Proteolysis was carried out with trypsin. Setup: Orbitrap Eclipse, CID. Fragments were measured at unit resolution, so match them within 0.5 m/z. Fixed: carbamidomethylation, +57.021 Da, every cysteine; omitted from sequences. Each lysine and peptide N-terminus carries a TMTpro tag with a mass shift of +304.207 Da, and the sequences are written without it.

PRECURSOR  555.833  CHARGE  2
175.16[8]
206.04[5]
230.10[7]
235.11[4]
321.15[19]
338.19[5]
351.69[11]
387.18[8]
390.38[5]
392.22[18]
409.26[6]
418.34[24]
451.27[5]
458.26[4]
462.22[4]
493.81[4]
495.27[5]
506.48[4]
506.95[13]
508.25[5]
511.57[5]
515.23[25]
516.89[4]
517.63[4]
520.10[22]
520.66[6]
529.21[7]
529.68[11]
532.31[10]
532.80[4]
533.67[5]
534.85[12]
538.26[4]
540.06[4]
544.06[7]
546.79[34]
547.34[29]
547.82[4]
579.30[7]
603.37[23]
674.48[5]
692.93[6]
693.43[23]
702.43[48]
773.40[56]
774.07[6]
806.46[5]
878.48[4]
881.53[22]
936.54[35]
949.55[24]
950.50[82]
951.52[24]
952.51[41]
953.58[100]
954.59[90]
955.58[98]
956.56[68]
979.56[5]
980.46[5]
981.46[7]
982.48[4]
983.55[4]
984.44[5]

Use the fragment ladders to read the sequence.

The precursor has m/z 555.833 and charge 2+, which gives a neutral mass of 1109.651 Da.

With water plus a proton (19.018) as the starting point, the y ladder from the C-terminus reads:
y1 175.16: +156.14 = R
y2 338.19: +163.03 = Y
y3 409.26: +71.07 = A
y4 508.25: +98.99 = V
y5 579.30: +71.05 = A
y6 693.43: +114.13 = N
MH+ minus the last y ion: 417.23 = L/I with the terminal +304.21

b series, read from the N-terminus, beginning at a proton (1.007):
b1 418.34: +417.33 = L/I with the terminal +304.21
b2 532.31: +113.97 = N
b3 603.37: +71.06 = A
b4 702.43: +99.06 = V
b5 773.40: +70.97 = A
b6 936.54: +163.14 = Y
(MH+ - H2O) less the final b ion: 156.11 = R

LNAVAYR matches; calculated mass 1109.652 Da. Telling L from I takes more than these masses.

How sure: very high
Annotated peaks: 175.16 [y1]; 338.19 [y2]; 409.26 [y3]; 508.25 [y4]; 579.30 [y5]; 693.43 [y6]; 418.34 [b1]; 532.31 [b2]; 603.37 [b3]; 702.43 [b4]; 773.40 [b5]; 936.54 [b6]; 321.15 [y2-NH3]; 392.22 [y3-NH3]; 515.23 [b2-NH3]; 390.38 [a1]; 674.48 [a4]; 546.79 [precursor-H2O++]